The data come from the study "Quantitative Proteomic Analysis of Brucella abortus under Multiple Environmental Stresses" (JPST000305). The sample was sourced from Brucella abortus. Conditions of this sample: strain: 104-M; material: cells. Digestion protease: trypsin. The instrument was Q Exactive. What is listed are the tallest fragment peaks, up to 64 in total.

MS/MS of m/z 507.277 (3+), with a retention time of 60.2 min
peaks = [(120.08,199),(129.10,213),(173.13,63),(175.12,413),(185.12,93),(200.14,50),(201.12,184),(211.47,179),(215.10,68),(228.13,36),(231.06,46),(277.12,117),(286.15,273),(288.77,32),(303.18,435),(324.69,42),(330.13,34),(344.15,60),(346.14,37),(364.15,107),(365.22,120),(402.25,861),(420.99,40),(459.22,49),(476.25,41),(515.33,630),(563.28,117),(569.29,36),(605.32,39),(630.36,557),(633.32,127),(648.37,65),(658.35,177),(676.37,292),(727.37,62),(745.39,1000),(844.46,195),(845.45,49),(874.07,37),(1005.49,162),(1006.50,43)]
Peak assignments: 175.12 = y1 +R; 303.18 = y2 +Q; 402.25 = y3 +V; 515.33 = y4 +L; 630.36 = y5 +D; 745.39 = y6 +D; 844.46 = y7 +V; 200.14 = b2 +AK; 476.25 = b4 +FE; 563.28 = b5 +S; 676.37 = b6 +L; 1005.49 = b9 +VDD; 286.15 = y2-NH3; 727.37 = y6-H2O; 459.22 = b4-NH3; 658.35 = b6-H2O; 648.37 = a6; 173.13 = int. SL-CO; 201.12 = int. SL; 215.10 = int. VD; 228.13 = int. VQ; 231.06 = int. DD; 277.12 = int. FE; 330.13 = int. VDD; 344.15 = int. DDL; 346.14 = int. FES-H2O; 364.15 = int. FES; 120.08 = F immonium
Peptide call: AKFESLVDDLVQR (98%)
Modifications: none
Molecular formula: C67H110N18O22
Monoisotopic mass: 1518.8042 Da
Backbone bonds with an ion: 10 of 12
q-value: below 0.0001
Protein: Chaperone protein DnaK (dnaK, Q57AD7)
Protein positions: 298-310
Measured neutral mass: 1518.809 Da
Order taken from the database: A1-K2, F3-E4